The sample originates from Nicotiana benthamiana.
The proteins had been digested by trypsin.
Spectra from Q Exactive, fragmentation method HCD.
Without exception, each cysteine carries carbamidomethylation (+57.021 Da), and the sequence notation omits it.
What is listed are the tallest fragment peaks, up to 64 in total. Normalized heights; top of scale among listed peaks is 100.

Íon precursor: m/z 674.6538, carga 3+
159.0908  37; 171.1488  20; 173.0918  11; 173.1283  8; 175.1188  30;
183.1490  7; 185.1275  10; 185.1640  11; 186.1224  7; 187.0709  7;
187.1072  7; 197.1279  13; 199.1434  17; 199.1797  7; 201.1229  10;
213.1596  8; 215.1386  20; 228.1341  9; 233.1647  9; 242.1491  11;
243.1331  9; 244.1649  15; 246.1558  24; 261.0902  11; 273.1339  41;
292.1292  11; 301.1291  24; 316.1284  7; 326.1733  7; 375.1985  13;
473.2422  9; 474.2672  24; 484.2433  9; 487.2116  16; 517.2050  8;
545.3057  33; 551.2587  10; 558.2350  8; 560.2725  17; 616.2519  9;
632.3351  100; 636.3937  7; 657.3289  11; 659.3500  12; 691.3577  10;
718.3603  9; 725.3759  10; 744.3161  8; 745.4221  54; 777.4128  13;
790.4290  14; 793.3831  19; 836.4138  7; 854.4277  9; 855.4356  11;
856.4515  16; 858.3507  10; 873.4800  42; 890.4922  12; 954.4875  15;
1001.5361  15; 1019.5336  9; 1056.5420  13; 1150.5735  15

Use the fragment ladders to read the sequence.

The precursor has m/z 674.6538 and charge 3+, which gives a neutral mass of 2020.940 Da.

y-ion ladder, read starting at the C-terminus, from H2O plus a proton (19.018):
y1 175.1188: +156.1010 = R
y2 246.1558: +71.0370 = A
y3 375.1985: +129.0427 = E
y4 474.2672: +99.0687 = V
y5 545.3057: +71.0385 = A
y6 632.3351: +87.0294 = S
y7 745.4221: +113.0870 = L/I
y8 873.4800: +128.0579 = Q
y9 1001.5361: +128.0561 = Q
Last y ion to whole peptide (MH+): 1020.41 = unidentified residues

Here is the b series, read from the N-terminus and starting from a proton (1.007):
b2 301.1291: +300.1218 = a mass that would fit H + Y, or N + W
b3 487.2116: +186.0825 = W
b4 616.2519: +129.0403 = E
b ion 744.3161: +128.0642 = a mass that would fit Q, or A + G
b ion 858.3507: +114.0346 = N

From b 858.3507, y 1001.5361 and the neutral mass: 163.07 = Y

From these steps alone: [gap 300.1218]WE[gap 128.0642]NYQQLSAVEAR. Any L could be I.

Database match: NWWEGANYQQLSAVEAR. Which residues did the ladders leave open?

Gap 300.1218 -> NW (300.122)
Gap 128.0642 -> GA (128.059)
Total: 2020.939 Da calculated, 2020.940 Da from the precursor.

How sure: 99%
Matched peaks:
m/z 159.0908: Imm-W
m/z 173.1283: int. LS-CO
m/z 175.1188: y1
m/z 187.0709: int. EG
m/z 201.1229: int. LS
m/z 242.1491: int. QL
m/z 246.1558: y2
m/z 273.1339: a2
m/z 292.1292: int. YQ
m/z 301.1291: b2
m/z 316.1284: int. WE
m/z 375.1985: y3
m/z 474.2672: y4
m/z 487.2116: b3
m/z 545.3057: y5
m/z 616.2519: b4
m/z 632.3351: y6
m/z 744.3161: b6
m/z 745.4221: y7
m/z 856.4515: y8-NH3
m/z 858.3507: b7
m/z 873.4800: y8
m/z 1001.5361: y9